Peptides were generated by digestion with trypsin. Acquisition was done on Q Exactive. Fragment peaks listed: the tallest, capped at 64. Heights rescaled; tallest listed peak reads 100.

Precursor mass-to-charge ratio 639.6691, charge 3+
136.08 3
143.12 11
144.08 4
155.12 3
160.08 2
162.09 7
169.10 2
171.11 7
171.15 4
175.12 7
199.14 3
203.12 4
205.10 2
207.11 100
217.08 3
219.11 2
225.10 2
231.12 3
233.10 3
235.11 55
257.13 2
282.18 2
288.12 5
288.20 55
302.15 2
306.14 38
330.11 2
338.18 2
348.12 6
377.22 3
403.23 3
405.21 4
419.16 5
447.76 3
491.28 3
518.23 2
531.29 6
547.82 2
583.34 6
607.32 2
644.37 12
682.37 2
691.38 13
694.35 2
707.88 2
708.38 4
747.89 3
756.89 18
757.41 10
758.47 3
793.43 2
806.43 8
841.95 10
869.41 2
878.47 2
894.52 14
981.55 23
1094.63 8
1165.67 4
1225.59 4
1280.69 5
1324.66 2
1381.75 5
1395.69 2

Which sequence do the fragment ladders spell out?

The 3+ precursor ion, m/z 639.6691, has neutral mass 1915.985 Da.

Take water plus a proton (19.018) as the start and read the y series from the C-terminus:
y1 175.12: +156.10 = R
y2 288.20: +113.08 = L/I
y3 403.23: +115.03 = D
y4 531.29: +128.06 = Q
y5 644.37: +113.08 = L/I
y7 894.52: +250.15 = maybe H + L/I; order not shown
y8 981.55: +87.03 = S
y9 1094.63: +113.08 = L/I
y10 1165.67: +71.04 = A
y11 1280.69: +115.02 = D
y12 1381.75: +101.06 = T
From the last y ion to the whole peptide (MH+): 535.24 = an open gap

b fragments, read from the N-terminus, starting with one proton (1.007):
b2 235.11: +234.10 = maybe A + Y, or F + S, or H + P; order not shown
b3 306.14: +71.03 = A
b4 405.21: +99.07 = V

From b 405.21, y 1381.75 and the neutral mass: 131.04 = M

Sequence with mass gaps: {234.10}AVMTDALS{250.15}LQDLR. L stands for leucine or isoleucine, which have the same mass.

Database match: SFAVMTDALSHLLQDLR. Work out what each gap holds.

234.10 Da is SF, whose residues add up to 234.100.
250.15 Da is HL, whose residues add up to 250.143.
The whole peptide comes to 1915.983 Da, against 1915.985 measured.

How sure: confident
Assigned peaks:
- a2, 207.11
- b2, 235.11
- y2, 288.20
- b3, 306.14
- y8, 981.55
- y13^2, 756.89
- y7, 894.52
- y12^2, 691.38
- y5, 644.37
- internal AV-CO, 143.12
- y15^2, 841.95
- y14^2, 806.43
- y9, 1094.63
- internal AV, 171.11
- y1, 175.12
- y10^2, 583.34
- y4, 531.29
- internal MTD, 348.12
- internal TDA, 288.12
- internal MTDA, 419.16
- y12, 1381.75
- y11, 1280.69
- y10, 1165.67
- internal VM-CO, 203.12
- b4, 405.21
- y8^2, 491.28
- y7^2, 447.76
- y3, 403.23
- y13-H2O^2, 747.89
- a4, 377.22
- internal VM, 231.12
- internal MT, 233.10
- internal TD, 217.08
- internal FA, 219.11
- y9^2, 547.82
- internal LSH, 338.18
- internal SH, 225.10
- internal AVM, 302.15
- internal MTD-H2O, 330.11
- internal MT-CO, 205.10
- y12-H2O^2, 682.37